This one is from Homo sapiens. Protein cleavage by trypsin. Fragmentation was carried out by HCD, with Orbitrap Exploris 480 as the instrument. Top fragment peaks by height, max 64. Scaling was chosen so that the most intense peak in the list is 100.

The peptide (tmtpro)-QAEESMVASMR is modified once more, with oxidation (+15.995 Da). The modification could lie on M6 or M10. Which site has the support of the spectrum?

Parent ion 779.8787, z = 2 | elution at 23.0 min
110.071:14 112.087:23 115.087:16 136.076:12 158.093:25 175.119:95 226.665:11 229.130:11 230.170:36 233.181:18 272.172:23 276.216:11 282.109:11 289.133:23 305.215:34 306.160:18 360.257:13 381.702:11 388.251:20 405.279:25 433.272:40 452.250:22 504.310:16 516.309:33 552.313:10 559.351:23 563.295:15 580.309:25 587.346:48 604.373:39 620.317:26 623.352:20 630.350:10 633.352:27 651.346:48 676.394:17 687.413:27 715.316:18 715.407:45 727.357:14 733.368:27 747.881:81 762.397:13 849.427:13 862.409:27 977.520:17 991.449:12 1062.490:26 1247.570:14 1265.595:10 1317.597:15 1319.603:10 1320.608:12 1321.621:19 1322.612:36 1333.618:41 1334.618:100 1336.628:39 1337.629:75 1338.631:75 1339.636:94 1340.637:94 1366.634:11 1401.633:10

Localized to M6: (tmtpro)-QAEESM(ox)VASMR. M6 accounts for y2 at 306.160 and y5 at 563.295, which M10 cannot do.

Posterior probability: 0.99
Fragment matches: 175.119 y1; 306.160 y2; 563.295 y5; 433.272 b1; 504.310 b2; 633.352 b3; 762.397 b4; 849.427 b5; 158.093 y1-NH3; 289.133 y2-NH3; 733.368 y7-CH4SO; 862.409 y8-CH4SO; 991.449 y9-CH4SO; 1062.490 y10-CH4SO; 1366.634 b10-H2O; 405.279 a1; 747.881 precursor-CH4SO++; 112.087 R-NH3 immonium; 305.215 intact tag